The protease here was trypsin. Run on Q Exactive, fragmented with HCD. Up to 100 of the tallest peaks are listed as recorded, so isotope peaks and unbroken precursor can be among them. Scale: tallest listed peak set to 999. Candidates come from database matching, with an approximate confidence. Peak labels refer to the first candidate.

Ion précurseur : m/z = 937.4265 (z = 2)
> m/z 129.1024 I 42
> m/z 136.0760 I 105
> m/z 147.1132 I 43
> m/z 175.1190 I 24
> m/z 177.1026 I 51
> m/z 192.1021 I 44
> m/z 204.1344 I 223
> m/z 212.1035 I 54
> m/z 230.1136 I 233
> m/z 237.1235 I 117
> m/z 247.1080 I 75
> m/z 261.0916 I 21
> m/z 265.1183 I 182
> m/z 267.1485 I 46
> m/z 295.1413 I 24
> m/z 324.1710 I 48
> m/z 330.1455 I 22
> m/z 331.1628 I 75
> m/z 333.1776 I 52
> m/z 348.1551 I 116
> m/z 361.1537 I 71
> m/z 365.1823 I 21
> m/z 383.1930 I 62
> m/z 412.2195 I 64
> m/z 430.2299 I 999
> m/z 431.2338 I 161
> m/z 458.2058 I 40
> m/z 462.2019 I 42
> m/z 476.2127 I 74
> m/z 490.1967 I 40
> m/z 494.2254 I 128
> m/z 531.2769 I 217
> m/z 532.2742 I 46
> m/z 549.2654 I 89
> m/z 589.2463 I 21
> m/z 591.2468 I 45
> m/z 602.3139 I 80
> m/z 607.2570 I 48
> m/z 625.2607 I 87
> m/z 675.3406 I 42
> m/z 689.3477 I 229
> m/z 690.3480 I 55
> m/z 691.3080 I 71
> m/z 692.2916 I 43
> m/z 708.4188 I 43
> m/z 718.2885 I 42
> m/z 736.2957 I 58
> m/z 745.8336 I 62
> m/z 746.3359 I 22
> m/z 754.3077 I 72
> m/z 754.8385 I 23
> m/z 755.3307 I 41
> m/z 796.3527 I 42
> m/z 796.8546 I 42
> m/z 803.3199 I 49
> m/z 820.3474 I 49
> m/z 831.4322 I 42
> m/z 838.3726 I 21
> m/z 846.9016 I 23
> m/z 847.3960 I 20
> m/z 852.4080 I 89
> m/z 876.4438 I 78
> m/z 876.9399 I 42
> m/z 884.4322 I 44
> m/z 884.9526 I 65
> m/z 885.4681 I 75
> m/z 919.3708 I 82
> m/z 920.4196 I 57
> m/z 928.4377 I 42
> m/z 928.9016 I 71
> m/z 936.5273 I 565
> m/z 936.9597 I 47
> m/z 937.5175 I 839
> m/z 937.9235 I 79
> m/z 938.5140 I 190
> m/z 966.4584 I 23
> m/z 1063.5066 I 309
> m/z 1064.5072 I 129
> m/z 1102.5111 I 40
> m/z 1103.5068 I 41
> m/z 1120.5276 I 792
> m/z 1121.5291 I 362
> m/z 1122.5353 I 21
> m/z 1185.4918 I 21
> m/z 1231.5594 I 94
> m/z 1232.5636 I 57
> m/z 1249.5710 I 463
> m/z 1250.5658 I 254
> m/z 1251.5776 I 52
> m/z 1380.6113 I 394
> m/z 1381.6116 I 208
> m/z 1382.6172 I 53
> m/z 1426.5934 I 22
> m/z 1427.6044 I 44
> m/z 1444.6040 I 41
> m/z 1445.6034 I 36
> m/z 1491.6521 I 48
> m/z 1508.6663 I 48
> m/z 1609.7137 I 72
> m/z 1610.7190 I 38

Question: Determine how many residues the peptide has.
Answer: Residues: 17.

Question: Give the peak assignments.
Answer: 147.1132 [y1 +K], 204.1344 [y2 +G], 333.1776 [y3 +E], 430.2299 [y4 +P], 531.2769 [y5 +T], 602.3139 [y6 +A], 689.3477 [y7 +S], 852.4080 [y8 +Y], 966.4584 [y9 +N], 1063.5066 [y10 +P], 1120.5276 [y11 +G], 1249.5710 [y12 +E], 1380.6113 [y13 +M], 1508.6663 [y14 +Q], 754.8385 [y14++], 1609.7137 [y15 +T], 265.1183 [b2 +YT], 494.2254 [b4 +TQ], 625.2607 [b5 +M], 754.3077 [b6 +E], 1185.4918 [b10], 1444.6040 [b13 +SAT], 129.1024 [y1-H2O], 412.2195 [y4-H2O], 1102.5111 [y11-H2O], 1103.5068 [y11-NH3], 1231.5594 [y12-H2O], 1491.6521 [y14-NH3], 745.8336 [y14-H2O++], 796.3527 [y15-H2O++], 247.1080 [b2-H2O], 348.1551 [b3-H2O], 476.2127 [b4-H2O], 607.2570 [b5-H2O], 736.2957 [b6-H2O], 1426.5934 [b13-H2O], 237.1235 [a2], 928.9016 [precursor-NH3++], 212.1035 [internal-PN], 230.1136 [internal-TQ], 261.0916 [internal-ME], 331.1628 [internal-TTQ], 361.1537 [internal-TQM], 462.2019 [internal-TTQM], 490.1967 [internal-TQME], 136.0760 [immonium Y], 431.2338 [y4 isotope], 690.3480 [y7 isotope], 746.3359 [y14-H2O++ isotope], 796.8546 [y15-H2O++ isotope], 1064.5072 [y10 isotope], 1121.5291 [y11 isotope], 1122.5353 [y11 2nd isotope], 1232.5636 [y12-H2O isotope], 1250.5658 [y12 isotope], 1251.5776 [y12 2nd isotope], 1381.6116 [y13 isotope], 1382.6172 [y13 2nd isotope], 1445.6034 [b13 isotope], 1610.7190 [y15 isotope]

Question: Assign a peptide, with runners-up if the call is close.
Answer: YTTQMEGPNYSATPEGK
Match confidence: probable, 90%
Other candidates: none in contention

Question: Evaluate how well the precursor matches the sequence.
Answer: The calculated value is m/z 937.4173, and the resulting error is +9.8 ppm.